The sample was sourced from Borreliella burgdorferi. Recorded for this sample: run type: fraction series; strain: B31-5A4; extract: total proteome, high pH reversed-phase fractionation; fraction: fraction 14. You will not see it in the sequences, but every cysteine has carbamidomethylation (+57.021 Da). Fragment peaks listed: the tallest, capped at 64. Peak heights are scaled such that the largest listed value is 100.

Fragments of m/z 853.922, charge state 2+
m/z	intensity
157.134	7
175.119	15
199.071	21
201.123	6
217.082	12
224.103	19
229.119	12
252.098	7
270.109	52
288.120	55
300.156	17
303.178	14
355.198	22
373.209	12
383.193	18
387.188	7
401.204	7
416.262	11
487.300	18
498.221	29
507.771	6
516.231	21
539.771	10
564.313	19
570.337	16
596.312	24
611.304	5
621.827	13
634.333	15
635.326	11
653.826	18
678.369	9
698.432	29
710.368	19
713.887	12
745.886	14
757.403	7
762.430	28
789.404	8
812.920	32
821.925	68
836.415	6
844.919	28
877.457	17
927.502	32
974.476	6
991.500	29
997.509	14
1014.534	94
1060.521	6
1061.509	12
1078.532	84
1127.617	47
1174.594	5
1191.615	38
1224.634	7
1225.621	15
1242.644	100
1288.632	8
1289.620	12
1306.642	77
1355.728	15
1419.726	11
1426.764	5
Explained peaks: {"y1": 175.119, "y2": 303.178, "y3": 416.262, "y4": 487.300, "y5": 634.333, "y6": 762.430, "y7": 877.457, "y8": 991.500, "y9": 1078.532, "y9(2+)": 539.771, "y10": 1191.615, "y10(2+)": 596.312, "y11": 1306.642, "y11(2+)": 653.826, "y12": 1419.726, "y12(2+)": 710.368, "y13(2+)": 745.886, "y14(2+)": 789.404, "b2": 217.082, "b3": 288.120, "b4": 401.204, "b5": 516.231, "y5-CH4SO": 570.337, "y6-CH4SO": 698.432, "y8-CH4SO": 927.502, "y8-NH3": 974.476, "y9-CH4SO": 1014.534, "y9-H2O": 1060.521, "y9-NH3": 1061.509, "y9-CH4SO(2+)": 507.771, "y10-CH4SO": 1127.617, "y10-NH3": 1174.594, "y10-CH4SO(2+)": 564.313, "y11-CH4SO": 1242.644, "y11-H2O": 1288.632, "y11-NH3": 1289.620, "y11-CH4SO(2+)": 621.827, "y12-CH4SO": 1355.728, "y12-CH4SO(2+)": 678.369, "y13-CH4SO": 1426.764, "y13-CH4SO(2+)": 713.887, "y14-CH4SO(2+)": 757.403, "b2-H2O": 199.071, "b3-H2O": 270.109, "b4-H2O": 383.193, "b5-H2O": 498.221, "b6-H2O": 611.304, "a4": 373.209, "prec-CH4SO(2+)": 821.925, "prec-H2O(2+)": 844.919, "internal LS": 201.123, "internal ID": 229.119, "internal AID": 300.156, "internal SAID": 387.188, "y5 iso1": 635.326}
Likeliest peptide: ESAIDLSNDKM[Oxidation]ALQR
Estimated confidence: 0.99
Modified residues: oxidation on M11
Formula: C69H119N21O27S
Calculated monoisotopic mass: 1705.8305 Da
Matched intensity: 91%
Cleavages seen: 14 of 14
Neutral mass: 1705.829 Da
Residues the ladder does not order: none